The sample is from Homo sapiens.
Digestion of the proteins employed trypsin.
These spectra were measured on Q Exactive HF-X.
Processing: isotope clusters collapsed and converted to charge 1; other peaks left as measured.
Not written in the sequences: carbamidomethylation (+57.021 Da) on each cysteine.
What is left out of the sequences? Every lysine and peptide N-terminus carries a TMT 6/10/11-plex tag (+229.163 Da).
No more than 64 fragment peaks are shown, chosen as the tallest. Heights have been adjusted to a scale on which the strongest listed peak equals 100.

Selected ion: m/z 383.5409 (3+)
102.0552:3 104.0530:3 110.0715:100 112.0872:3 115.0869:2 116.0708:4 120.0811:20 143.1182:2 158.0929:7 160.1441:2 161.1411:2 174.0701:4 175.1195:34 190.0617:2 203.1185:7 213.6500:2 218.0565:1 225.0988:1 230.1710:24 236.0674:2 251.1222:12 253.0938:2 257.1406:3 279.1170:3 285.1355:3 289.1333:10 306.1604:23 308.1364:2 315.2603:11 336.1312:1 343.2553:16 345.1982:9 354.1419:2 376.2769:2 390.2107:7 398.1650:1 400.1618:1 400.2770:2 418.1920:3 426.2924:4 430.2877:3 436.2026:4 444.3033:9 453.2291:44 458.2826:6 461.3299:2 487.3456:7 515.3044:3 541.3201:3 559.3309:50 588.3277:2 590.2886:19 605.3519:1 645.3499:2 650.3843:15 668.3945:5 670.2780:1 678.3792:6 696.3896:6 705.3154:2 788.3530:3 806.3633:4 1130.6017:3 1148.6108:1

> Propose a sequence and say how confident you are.
ITDHFMR
Confidence in the match: 0.99

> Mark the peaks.
m/z 110.07: imm(H)
m/z 559.33: b3
m/z 453.23: y3
m/z 175.12: y1
m/z 230.17: whole tag
m/z 306.16: y2
m/z 120.08: imm(F)
m/z 590.29: y4
m/z 343.26: b1
m/z 251.12: internal-FM-CO
m/z 315.26: a1
m/z 289.13: y2-NH3
m/z 444.30: b2
m/z 158.09: y1-NH3
m/z 678.38: b4-H2O
m/z 696.39: b4
m/z 668.39: a4
m/z 426.29: b2-H2O
m/z 436.20: y3-NH3
m/z 806.36: y6
m/z 279.12: internal-FM
m/z 285.14: internal-HF
m/z 788.35: y6-H2O
m/z 112.09: imm(R-NH3)
m/z 257.14: internal-HF-CO
m/z 541.32: b3-H2O
m/z 104.05: imm(M)
m/z 705.32: y5
m/z 253.09: internal-DH
m/z 354.14: internal-TDH
m/z 1148.61: p
m/z 336.13: internal-TDH-H2O
m/z 225.10: internal-DH-CO
m/z 400.16: internal-DHF

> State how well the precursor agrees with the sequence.
Error -0.2 ppm vs. calculated m/z 383.5410.